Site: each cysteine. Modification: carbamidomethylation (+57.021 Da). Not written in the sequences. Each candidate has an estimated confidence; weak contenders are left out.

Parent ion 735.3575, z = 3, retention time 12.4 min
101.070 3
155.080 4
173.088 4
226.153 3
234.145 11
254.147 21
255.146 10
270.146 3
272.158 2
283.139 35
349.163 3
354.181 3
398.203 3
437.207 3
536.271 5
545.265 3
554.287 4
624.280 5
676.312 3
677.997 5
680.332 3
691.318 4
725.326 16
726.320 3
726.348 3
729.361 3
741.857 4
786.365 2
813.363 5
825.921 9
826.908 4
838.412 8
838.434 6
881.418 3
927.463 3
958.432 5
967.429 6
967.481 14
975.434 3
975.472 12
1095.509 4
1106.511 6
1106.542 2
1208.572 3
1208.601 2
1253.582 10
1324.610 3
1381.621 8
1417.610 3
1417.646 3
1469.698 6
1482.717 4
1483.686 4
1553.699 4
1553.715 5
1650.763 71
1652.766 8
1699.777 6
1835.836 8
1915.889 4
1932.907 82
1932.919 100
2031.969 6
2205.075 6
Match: ATVPGQPATGAFMHITSSTDSK 99%
Modifications: none; Chemical formula: C94H150N26O33S; Calculated mass: 2203.0579 Da; Mass error: -3.3 ppm; Order not shown by the fragments: A1-T2, G5-Q6, S17-D20, S21-K22
Peak identities: 234.145 = y2, 624.280 = y6, 725.326 = y7, 838.412 = y8, 975.472 = y9, 1106.511 = y10, 1253.582 = y11, 1324.610 = y12, 1381.621 = y13, 691.318 = y13²⁺, 741.857 = y14²⁺, 1553.715 = y15, 1650.763 = y16, 1835.836 = y18, 1932.907 = y19, 2031.969 = y20, 677.997 = y20³⁺, 173.088 = b2, 272.158 = b3, 554.287 = b6, 958.432 = y9-NH3, 881.418 = y17-NH3²⁺, 1915.889 = y19-NH3, 155.080 = b2-H2O, 254.147 = b3-H2O, 536.271 = b6-H2O, 729.361 = p-H2O³⁺, 283.139 = internal-PGQ, 398.203 = internal-QPAT, 545.265 = internal-PATGAF, 101.070 = imm Q

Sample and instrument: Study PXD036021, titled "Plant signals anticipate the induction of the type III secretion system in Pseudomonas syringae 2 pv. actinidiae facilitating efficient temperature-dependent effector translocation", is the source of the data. Sample origin: Pseudomonas syringae. The sample: material: culture supernatant (secretome); medium: hrp-inducing minimal medium (HIM). Proteins were digested with trypsin. Analysis was carried out on TripleTOF 5600.